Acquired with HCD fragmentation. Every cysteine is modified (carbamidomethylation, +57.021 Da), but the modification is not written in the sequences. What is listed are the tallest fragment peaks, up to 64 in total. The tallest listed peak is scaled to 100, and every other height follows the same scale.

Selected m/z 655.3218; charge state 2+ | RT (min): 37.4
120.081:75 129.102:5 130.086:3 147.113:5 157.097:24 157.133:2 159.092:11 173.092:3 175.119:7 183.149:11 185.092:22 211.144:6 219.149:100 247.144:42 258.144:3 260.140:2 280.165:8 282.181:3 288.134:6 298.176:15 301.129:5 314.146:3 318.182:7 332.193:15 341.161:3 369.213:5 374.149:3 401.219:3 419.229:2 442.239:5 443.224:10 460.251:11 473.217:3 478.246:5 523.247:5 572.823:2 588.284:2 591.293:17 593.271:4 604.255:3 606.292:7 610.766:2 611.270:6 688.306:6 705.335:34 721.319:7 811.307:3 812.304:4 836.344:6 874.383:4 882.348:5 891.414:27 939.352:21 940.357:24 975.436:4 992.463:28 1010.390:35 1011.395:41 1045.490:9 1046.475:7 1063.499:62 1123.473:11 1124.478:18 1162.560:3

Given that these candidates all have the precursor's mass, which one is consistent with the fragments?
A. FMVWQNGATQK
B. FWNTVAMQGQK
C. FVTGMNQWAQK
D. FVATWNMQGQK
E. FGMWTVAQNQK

Answer D: FVATWNMQGQK. Matching b and y ions: 2 for A, 5 for B, 4 for C, 12 for D and 2 for E.

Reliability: 0.99
Peak annotations: [(219.149, "a2"), (120.081, "immonium F"), (1063.499, "y9"), (247.144, "b2"), (705.335, "y6"), (992.463, "y8"), (891.414, "y7"), (591.293, "y5"), (332.193, "y3"), (460.251, "y4"), (159.092, "immonium W"), (443.224, "y4-NH3"), (1045.490, "y9-H2O"), (318.182, "b3"), (1046.475, "y9-NH3"), (688.306, "y6-NH3"), (288.134, "int. TW"), (147.113, "y1"), (523.247, "y9-H2O^2"), (301.129, "int. WN"), (129.102, "y1-H2O"), (442.239, "y4-H2O"), (874.383, "y7-NH3"), (975.436, "y8-NH3"), (258.144, "y2-NH3"), (473.217, "int. ATWN"), (374.149, "int. NMQ"), (1162.560, "y10"), (173.092, "int. AT"), (401.219, "b4-H2O"), (130.086, "y1-NH3"), (314.146, "int. QGQ"), (260.140, "int. TW-CO"), (419.229, "b4")]